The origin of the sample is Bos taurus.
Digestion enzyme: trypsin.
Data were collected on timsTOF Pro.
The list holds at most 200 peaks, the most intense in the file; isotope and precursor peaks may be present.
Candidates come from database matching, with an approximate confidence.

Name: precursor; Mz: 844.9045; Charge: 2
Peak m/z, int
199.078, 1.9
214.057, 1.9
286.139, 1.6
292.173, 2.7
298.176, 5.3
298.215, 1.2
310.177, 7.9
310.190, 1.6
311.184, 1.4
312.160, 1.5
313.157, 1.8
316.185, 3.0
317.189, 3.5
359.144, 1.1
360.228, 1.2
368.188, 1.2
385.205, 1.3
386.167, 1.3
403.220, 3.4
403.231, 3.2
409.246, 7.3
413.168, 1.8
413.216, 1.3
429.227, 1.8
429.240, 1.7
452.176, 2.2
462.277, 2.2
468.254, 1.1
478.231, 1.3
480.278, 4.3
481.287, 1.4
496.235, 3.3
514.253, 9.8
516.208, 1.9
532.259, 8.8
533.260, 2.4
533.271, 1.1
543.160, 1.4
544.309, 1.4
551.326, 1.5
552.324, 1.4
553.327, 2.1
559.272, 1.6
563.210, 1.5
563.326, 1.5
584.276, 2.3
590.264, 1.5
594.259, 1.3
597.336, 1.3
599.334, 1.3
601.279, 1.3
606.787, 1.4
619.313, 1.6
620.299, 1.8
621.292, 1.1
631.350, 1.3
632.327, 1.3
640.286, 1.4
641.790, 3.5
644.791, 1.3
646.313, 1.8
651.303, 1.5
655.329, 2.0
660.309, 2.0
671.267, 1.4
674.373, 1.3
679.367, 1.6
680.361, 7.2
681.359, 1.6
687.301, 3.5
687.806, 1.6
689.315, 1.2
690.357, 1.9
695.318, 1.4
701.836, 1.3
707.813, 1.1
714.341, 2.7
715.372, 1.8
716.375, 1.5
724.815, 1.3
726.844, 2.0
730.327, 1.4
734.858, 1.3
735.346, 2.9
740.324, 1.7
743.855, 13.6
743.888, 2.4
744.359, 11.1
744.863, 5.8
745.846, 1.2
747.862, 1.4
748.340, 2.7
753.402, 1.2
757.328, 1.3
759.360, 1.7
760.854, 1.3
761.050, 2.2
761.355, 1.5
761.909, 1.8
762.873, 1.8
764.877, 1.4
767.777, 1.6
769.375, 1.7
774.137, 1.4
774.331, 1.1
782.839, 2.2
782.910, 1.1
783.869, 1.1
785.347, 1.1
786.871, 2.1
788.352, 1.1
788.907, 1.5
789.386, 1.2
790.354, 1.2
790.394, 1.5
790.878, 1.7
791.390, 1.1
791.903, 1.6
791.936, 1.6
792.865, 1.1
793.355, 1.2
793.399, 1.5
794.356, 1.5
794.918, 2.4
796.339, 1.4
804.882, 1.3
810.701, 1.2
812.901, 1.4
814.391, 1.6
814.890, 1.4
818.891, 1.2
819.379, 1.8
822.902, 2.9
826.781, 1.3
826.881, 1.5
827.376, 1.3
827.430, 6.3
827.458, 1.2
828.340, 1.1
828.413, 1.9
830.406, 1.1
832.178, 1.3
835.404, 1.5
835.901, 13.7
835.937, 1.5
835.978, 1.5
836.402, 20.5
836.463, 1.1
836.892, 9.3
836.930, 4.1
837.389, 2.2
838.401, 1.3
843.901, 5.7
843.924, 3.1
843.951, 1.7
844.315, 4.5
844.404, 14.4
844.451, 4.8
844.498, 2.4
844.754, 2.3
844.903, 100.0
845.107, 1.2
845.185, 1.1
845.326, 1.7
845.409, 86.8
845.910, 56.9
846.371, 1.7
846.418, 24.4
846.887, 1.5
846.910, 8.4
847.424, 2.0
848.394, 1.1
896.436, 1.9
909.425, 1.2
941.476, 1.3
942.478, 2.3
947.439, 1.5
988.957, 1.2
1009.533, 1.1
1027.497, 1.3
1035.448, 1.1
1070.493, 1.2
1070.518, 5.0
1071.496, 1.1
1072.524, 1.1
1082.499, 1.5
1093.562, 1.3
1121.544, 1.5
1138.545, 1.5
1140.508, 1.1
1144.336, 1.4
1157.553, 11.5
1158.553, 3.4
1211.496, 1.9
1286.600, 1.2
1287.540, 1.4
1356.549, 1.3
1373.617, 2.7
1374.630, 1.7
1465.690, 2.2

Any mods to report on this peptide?
The answer is no.

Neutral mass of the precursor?
It comes to 1687.794 Da, via (m/z − 1.00728) × 2.

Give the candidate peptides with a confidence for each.
TTLSESENFEAAVYK (very strong, 99%)

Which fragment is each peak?
  310.18 y(2)
  409.25 y(3)
  480.28 y(4)
  551.33 y(5)
  680.36 y(6)
  827.43 y(7)
  941.48 y(8)
  1070.52 y(9)
  1157.55 y(10)
  1286.60 y(11)
  1373.62 y(12)
  687.30 y(12)^2+
  743.86 y(13)^2+
  316.19 b(3)
  403.22 b(4)
  532.26 b(5)
  748.34 b(7)
  1140.51 y(10)-NH3
  734.86 y(13)-H2O^2+
  735.35 y(13)-NH3^2+
  298.18 b(3)-H2O
  385.21 b(4)-H2O
  514.25 b(5)-H2O
  601.28 b(6)-H2O
  730.33 b(7)-H2O
  835.90 p-H2O^2+
  836.40 p-NH3^2+
  844.90 p^2+
  311.18 y(2) M+1
  533.26 b(5) M+1
  681.36 y(6) M+1
  687.81 y(12)^2+ M+1
  744.36 y(13)^2+ M+1
  744.86 y(13)^2+ M+2
  1158.55 y(10) M+1
  1374.63 y(12) M+1

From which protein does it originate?
N-acylethanolamine-hydrolyzing acid amidase (NAAA, A0AAA9TFI7), residues 222 to 236.

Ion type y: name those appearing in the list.
y2, y3, y4, y5, y6, y7, y8, y9, y10, y11, y12 and y13.

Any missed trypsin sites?
Missed sites: 0.

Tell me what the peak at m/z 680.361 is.
Ion: y(6). m/z: 680.361. Corresponds to the last 6 residues (EAAVYK), charge 1+.